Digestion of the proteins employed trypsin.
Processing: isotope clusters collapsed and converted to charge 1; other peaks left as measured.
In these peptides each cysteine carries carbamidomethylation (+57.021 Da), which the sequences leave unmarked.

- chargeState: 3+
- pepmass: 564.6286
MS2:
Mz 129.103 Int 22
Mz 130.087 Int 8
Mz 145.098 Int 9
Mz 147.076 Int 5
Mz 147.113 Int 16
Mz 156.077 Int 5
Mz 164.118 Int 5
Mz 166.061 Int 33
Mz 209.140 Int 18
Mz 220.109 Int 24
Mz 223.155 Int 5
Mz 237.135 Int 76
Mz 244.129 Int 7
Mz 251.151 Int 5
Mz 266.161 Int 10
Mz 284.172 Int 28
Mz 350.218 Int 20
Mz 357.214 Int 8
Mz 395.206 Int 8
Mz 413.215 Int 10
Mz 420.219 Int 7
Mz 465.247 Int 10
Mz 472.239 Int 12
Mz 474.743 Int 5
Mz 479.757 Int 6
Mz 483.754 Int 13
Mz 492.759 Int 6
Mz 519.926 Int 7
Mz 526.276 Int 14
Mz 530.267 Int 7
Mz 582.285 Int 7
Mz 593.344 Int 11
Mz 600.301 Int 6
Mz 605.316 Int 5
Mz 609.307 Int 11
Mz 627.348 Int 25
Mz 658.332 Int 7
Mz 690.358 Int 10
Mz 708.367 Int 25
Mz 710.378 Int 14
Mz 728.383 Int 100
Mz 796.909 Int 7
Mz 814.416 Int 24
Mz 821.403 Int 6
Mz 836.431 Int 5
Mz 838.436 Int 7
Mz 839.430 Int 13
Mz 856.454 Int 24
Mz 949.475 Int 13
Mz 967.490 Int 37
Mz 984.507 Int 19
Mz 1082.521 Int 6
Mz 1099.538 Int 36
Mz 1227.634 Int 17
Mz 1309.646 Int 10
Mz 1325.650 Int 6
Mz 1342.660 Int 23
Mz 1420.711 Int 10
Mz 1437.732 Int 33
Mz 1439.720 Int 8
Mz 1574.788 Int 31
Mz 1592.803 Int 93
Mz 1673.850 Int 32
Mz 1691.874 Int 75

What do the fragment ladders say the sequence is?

The uncharged mass of the precursor at m/z 564.6286 (3+) is 1690.864 Da.

The y ladder begins at 19.018 (water plus a proton) and is read from the C-terminus:
y1 147.113: +128.095 = K
y2 284.172: +137.059 = H
y3 413.215: +129.043 = E
y5 627.348: +214.133 = possibly L/I + T
y7 856.454: +229.106 = possibly Q + T
y8 984.507: +128.053 = Q
y9 1099.538: +115.031 = maybe D
y10 1227.634: +128.096 = K
y11 1342.660: +115.026 = D
y13 1592.803: +250.143 = possibly H + L/I
Step from the last y ion to MH+: 99.07 = V

From a start of one proton (1.007), the b ions read from the N-terminal end:
b2 237.135: +236.128 = possibly H + V
b3 350.218: +113.083 = L/I
b4 465.247: +115.029 = D
b5 593.344: +128.097 = K
b6 708.367: +115.023 = maybe D
b7 836.431: +128.064 = Q

b 237.135 plus y 1592.803 differs from the neutral mass plus two protons by 137.06 = H

So far the sequence reads VHLDK<115.023>Q<229.106><214.133>EHK, with masses in place of the unread parts. I and L are not distinguished.

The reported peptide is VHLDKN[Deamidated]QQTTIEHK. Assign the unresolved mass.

- N[Deamidated]: calculated 115.027, observed 115.023
- QT: calculated 229.106, observed 229.106
- TI: calculated 214.132, observed 214.133
The whole peptide comes to 1690.864 Da, against 1690.864 measured.

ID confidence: 99%
Explained peaks: y13 = 1592.80 | b2 = 237.14 | precursor = 1691.87 | y8-NH3 = 967.49 | y9 = 1099.54 | y12-H2O = 1437.73 | y13-H2O = 1574.79 | y2 = 284.17 | b6 = 708.37 | y5 = 627.35 | y7 = 856.45 | y11 = 1342.66 | y1-H2O = 129.10 | b3 = 350.22 | y8 = 984.51 | a2 = 209.14 | y10 = 1227.63 | y1 = 147.11 | y6-H2O = 710.38 | y7-NH3 = 839.43 | y8-H2O 2+ = 483.75 | internal-LDKN[Deamidated] = 472.24 | b5 = 593.34 | y2-H2O = 266.16 | b4 = 465.25 | y3 = 413.22 | b6-H2O = 690.36 | y3-H2O = 395.21 | y1-NH3 = 130.09 | internal-LDK = 357.21 | y13 2+ = 796.91 | internal-DK = 244.13 | y7-H2O = 838.44 | y7-NH3 2+ = 420.22 | y9-NH3 = 1082.52 | y8 2+ = 492.76 | y10-H2O 2+ = 605.32 | internal-HL = 251.15 | b7 = 836.43 | internal-HL-CO = 223.16